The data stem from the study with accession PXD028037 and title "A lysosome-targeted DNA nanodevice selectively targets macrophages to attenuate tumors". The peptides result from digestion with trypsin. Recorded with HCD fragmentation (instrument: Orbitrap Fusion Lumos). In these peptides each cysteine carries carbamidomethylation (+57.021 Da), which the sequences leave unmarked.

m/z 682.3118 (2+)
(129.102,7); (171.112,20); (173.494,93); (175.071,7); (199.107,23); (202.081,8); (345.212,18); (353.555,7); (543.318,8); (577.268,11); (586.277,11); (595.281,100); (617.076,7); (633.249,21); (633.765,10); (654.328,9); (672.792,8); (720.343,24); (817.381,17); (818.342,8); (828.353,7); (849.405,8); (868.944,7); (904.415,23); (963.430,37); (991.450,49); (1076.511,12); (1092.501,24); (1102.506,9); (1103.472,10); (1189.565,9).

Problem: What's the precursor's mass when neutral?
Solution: 1362.609 Da, found by subtracting 1.00728 from the m/z and multiplying the difference by 2.

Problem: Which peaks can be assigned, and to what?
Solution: 345.212 y3 +PTK; 543.318 y5 +PT; 817.381 y7 +CN; 904.415 y8 +S; 991.450 y9 +S; 1092.501 y10 +T; 1189.565 y11 +P; 595.281 y11^2; 175.071 b2 +SS; 129.102 y1-H2O; 586.277 y11-H2O^2; 171.112 int(PT-CO); 199.107 int(PT)

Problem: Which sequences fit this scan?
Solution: SSPTSSCNPTPTK, probability 99%

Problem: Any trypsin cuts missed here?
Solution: There are none.

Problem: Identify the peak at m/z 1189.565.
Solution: Ion: y11. m/z: 1189.565. Corresponds to the last 11 residues (PTSSCNPTPTK), charge 1+.